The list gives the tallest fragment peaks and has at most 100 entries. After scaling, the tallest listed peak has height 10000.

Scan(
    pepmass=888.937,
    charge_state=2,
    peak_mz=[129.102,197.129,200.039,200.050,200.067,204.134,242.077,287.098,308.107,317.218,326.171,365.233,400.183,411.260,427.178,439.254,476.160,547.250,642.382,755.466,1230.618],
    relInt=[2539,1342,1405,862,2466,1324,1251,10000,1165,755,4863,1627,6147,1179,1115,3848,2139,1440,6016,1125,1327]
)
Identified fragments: 204.134 is y(2); 317.218 is y(3); 642.382 is y(6); 755.466 is y(7); 1230.618 is y(10); 287.098 is b(2); 400.183 is b(3); 547.250 is b(4); 197.129 is internal PV; 308.107 is internal FC(+57.02); 326.171 is internal PVE; 439.254 is internal EIPV; 476.160 is internal C(+57.02)WE
Candidate: (+57.02)-DNLFC(+57.02)WEIPVEIKG, likely, 65%; else D(+57.02)NLFC(+57.02)WEIPVEIKG, unlikely, 5%

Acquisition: The sample is from Rattus norvegicus. Sample conditions: method: nanoLC-MS/MS, data-dependent acquisition, label-free. Protease: trypsin.